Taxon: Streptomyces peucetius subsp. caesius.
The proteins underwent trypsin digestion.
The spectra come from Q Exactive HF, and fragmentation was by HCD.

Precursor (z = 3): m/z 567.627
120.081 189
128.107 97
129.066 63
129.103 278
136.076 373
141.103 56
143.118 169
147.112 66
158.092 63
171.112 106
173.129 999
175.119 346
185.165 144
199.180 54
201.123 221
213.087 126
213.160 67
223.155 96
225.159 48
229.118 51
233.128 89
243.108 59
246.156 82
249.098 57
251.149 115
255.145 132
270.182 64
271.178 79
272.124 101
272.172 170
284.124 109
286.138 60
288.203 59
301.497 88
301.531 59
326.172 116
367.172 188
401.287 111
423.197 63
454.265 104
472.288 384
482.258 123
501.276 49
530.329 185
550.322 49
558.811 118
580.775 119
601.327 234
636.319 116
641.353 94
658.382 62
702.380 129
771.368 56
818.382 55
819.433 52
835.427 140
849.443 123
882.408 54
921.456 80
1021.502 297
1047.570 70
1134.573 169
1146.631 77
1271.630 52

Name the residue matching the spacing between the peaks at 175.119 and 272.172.
The distance between the peaks is 97.053, which fits the residue mass of proline (P), 97.053.

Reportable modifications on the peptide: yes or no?
Negative.

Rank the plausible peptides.
TVTQHLGDFTESLPR - 99%

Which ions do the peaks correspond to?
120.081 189 immonium F
128.107 97 unknown
129.066 63 unknown
129.103 278 unknown
136.076 373 unknown
141.103 56 unknown
143.118 169 int. LG-CO
147.112 66 unknown
158.092 63 y1-NH3
171.112 106 int. LG
173.129 999 a2
175.119 346 y1
185.165 144 unknown
199.180 54 unknown
201.123 221 b2
213.087 126 unknown
213.160 67 unknown
223.155 96 int. HL-CO
225.159 48 unknown
229.118 51 unknown
233.128 89 unknown
243.108 59 unknown
246.156 82 unknown
249.098 57 unknown
251.149 115 int. HL
255.145 132 y2-NH3
270.182 64 unknown
271.178 79 unknown
272.124 101 unknown
272.172 170 y2
284.124 109 unknown
286.138 60 int. LGD
288.203 59 unknown
301.497 88 unknown
301.531 59 unknown
326.172 116 unknown
367.172 188 int. TQH
401.287 111 unknown
423.197 63 int. HLGD
454.265 104 unknown
472.288 384 y4
482.258 123 unknown
501.276 49 unknown
530.329 185 unknown
550.322 49 unknown
558.811 118 unknown
580.775 119 unknown
601.327 234 y5
636.319 116 y11^2+
641.353 94 unknown
658.382 62 unknown
702.380 129 y6
771.368 56 unknown
818.382 55 unknown
819.433 52 unknown
835.427 140 unknown
849.443 123 y7
882.408 54 unknown
921.456 80 unknown
1021.502 297 y9
1047.570 70 unknown
1134.573 169 y10
1146.631 77 unknown
1271.630 52 y11